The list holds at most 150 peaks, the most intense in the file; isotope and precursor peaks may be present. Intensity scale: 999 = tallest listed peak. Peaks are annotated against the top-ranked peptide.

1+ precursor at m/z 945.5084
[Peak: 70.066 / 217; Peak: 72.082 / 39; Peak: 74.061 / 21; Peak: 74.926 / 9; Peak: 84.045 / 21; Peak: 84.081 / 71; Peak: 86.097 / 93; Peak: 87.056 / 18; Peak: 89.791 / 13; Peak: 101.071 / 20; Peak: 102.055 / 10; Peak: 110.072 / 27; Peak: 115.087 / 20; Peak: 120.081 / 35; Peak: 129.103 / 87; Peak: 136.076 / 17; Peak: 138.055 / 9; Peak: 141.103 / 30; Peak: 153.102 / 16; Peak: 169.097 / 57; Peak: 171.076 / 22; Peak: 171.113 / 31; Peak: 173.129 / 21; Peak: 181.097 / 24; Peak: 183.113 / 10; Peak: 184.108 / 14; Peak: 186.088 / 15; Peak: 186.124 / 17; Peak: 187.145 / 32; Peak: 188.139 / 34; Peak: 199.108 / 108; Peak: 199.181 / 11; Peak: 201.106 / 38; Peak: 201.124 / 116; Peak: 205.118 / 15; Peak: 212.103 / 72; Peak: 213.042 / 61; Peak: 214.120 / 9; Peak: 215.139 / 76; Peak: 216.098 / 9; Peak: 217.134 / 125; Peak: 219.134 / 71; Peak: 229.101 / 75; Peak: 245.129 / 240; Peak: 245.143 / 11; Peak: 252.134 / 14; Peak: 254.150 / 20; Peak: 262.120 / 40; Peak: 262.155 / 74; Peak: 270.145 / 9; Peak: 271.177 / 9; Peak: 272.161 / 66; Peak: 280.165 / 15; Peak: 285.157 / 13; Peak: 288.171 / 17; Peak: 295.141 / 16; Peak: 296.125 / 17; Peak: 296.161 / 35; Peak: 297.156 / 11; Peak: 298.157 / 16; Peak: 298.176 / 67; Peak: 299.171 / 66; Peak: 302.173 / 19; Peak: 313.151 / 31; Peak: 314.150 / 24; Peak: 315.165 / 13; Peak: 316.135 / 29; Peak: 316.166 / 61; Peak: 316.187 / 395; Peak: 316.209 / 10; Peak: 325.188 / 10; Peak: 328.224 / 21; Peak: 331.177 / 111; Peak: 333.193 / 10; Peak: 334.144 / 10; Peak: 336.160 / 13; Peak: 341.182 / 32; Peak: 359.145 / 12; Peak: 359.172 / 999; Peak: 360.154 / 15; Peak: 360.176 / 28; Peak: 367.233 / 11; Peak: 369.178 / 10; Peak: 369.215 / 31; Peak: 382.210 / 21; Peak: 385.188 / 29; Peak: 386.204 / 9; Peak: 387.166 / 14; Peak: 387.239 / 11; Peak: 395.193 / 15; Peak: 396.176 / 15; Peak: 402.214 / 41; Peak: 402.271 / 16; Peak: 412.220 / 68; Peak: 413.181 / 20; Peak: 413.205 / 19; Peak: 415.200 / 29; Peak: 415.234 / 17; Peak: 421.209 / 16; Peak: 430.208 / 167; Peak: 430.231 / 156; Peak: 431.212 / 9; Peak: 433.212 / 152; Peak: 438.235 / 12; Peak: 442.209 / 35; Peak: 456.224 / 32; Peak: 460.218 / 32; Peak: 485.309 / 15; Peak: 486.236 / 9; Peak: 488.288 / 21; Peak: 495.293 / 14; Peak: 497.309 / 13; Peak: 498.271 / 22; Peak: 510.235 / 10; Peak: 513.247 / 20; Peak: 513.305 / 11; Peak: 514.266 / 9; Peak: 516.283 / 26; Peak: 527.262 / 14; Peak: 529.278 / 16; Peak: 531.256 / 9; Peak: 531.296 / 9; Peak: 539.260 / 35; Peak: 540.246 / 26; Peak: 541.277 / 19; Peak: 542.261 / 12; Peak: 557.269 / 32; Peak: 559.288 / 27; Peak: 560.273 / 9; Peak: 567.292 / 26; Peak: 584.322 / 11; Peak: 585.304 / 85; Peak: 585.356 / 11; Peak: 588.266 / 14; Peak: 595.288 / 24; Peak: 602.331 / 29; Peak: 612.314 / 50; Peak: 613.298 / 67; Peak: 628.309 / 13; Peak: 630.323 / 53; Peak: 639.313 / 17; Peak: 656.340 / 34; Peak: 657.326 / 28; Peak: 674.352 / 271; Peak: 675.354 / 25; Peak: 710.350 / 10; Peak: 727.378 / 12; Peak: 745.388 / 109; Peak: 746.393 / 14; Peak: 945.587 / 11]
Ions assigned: [(70.066, "Imm-P"), (72.082, "Imm-V"), (74.061, "a1+"), (87.056, "Imm-N"), (120.081, "Imm-F"), (173.129, "a2+"), (201.124, "b2+"), (219.134, "y2+"), (272.161, "b3+"), (295.141, "internal NPT-H2O"), (298.176, "y3-H2O+"), (313.151, "internal NPT"), (316.166, "internal APF"), (316.187, "y3+"), (359.172, "internal PFN"), (360.176, "internal PFN 13C"), (369.215, "b4+"), (412.220, "y4-H2O+"), (413.205, "y4-NH3+"), (415.234, "internal VAPF"), (430.208, "internal APFN"), (430.231, "y4+"), (431.212, "internal APFN 13C"), (456.224, "internal PFNP"), (460.218, "internal FNPT"), (488.288, "a5+"), (498.271, "b5-H2O+"), (516.283, "b5+"), (557.269, "internal PFNPT"), (559.288, "y5-H2O+"), (560.273, "y5-NH3+"), (602.331, "a6+"), (612.314, "b6-H2O+"), (613.298, "b6-NH3+"), (630.323, "b6+"), (656.340, "y6-H2O+"), (657.326, "y6-NH3+"), (674.352, "y6+"), (675.354, "y6+ 13C"), (710.350, "b7-NH3+"), (727.378, "b7+"), (745.388, "y7+"), (746.393, "y7+ 13C")]
Candidate sequences:
1. TVAPFNPTV (almost certain)
Modified residues: none | Elemental formula: C44H68N10O13 | Precursor mass error: +4.6 ppm | Bond coverage: 6 of 8 | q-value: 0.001 | Protein: S100P-binding protein (S100PBP, Q96BU1) | Protein positions: 147-155 | Protein's organism: Homo sapiens

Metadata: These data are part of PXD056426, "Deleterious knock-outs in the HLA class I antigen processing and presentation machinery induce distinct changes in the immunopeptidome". Organism of origin: Homo sapiens. Sample conditions: strain: HAP1; material: cultured cells; extract: HLA class I immunopeptides (W6/32 immunoprecipitation). The peptides were analyzed without enzymatic digestion. Setup: Q Exactive HF, HCD.